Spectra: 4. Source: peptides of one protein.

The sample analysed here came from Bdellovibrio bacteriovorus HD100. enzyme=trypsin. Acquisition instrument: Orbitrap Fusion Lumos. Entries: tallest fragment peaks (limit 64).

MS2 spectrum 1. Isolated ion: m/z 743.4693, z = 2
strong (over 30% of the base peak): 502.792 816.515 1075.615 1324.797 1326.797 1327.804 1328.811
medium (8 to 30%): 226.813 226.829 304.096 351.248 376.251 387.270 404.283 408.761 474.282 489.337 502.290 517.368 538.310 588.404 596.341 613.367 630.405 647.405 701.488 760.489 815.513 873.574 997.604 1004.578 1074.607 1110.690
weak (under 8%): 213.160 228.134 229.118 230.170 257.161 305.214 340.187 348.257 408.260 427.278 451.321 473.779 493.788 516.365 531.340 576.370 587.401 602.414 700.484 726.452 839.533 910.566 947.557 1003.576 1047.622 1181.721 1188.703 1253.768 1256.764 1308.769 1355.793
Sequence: [TMTpro]-ALSALIPELVR
Certainty: 0.99
Peak assignments:
- 257.161: y2-NH3
- 305.214: cleaved tag
- 348.257: a1
- 376.251: b1
- 387.270: y3
- 489.337: b2
- 576.370: b3
- 596.341: y5-NH3
- 613.367: y5
- 647.405: b4
- 726.452: y6
- 760.489: b5
- 839.533: y7
- 873.574: b6
- 910.566: y8
- 997.604: y9
- 1110.690: y10

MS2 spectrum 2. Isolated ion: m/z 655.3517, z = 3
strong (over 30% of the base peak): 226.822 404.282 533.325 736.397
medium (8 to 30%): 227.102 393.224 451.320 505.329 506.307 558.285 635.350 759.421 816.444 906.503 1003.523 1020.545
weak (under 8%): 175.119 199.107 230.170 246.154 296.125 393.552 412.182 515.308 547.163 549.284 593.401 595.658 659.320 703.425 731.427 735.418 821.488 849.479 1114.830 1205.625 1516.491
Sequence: [TMTpro]-VEPEGQNGLTELFAR
Certainty: 0.99
Peak assignments:
- 175.119: y1
- 199.107: int(EP-CO)
- 227.102: int(EP)
- 246.154: y2
- 393.224: y3
- 404.282: b1
- 412.182: int(PEGQ)
- 505.329: a2
- 506.307: y4
- 533.325: b2
- 635.350: y5
- 659.320: y12-NH3++
- 731.427: a4
- 736.397: y6
- 759.421: b4
- 816.444: b5
- 849.479: y7
- 906.503: y8
- 1003.523: y9-NH3
- 1020.545: y9
- 1205.625: y11

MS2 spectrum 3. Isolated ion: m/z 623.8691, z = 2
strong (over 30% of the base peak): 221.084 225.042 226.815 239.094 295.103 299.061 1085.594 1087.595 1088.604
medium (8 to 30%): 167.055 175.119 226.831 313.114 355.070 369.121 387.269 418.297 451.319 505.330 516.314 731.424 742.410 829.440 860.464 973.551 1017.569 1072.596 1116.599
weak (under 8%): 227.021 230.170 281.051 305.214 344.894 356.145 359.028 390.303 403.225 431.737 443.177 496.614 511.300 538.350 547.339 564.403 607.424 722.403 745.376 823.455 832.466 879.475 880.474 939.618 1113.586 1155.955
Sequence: [TMTpro]-ISPEELVR
Certainty: 0.99
Peak assignments:
- 175.119: y1
- 305.214: cleaved tag
- 387.269: y3
- 390.303: a1
- 418.297: b1
- 505.330: b2
- 516.314: y4
- 731.424: b4
- 742.410: y6
- 829.440: y7
- 832.466: a5
- 860.464: b5
- 973.551: b6

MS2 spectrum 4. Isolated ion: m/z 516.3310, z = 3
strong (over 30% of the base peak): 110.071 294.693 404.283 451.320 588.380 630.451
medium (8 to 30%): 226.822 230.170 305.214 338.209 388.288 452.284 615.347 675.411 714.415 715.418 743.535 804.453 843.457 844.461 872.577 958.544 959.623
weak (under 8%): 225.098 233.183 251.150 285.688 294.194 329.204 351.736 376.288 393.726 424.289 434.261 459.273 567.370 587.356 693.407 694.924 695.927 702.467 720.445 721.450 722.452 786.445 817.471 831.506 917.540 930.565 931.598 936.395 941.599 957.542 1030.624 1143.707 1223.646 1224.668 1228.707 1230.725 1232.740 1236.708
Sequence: [TMTpro]-VLLLESHK[TMTpro]
Certainty: 0.99
Peak assignments:
- 110.071: H immonium
- 225.098: int(SH)
- 294.693: y2++
- 305.214: cleaved tag
- 329.204: y3-H2O++
- 338.209: y3++
- 376.288: a1
- 393.726: y4-H2O++
- 404.283: b1
- 451.320: y1
- 459.273: y5++
- 588.380: y2
- 630.451: b3
- 675.411: y3
- 743.535: b4
- 786.445: y4-H2O
- 804.453: y4
- 872.577: b5
- 917.540: y5
- 941.599: b6-H2O
- 1030.624: y6
- 1143.707: y7

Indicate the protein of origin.
Zinc protease (Bd3869, Q6MGQ5).

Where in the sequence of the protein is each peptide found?
VLLLESHK (13-20), ALSALIPELVR (314-324), VEPEGQNGLTELFAR (494-508), ISPEELVR (786-793).

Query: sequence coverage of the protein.
5% of the sequence (42 out of 868 residues).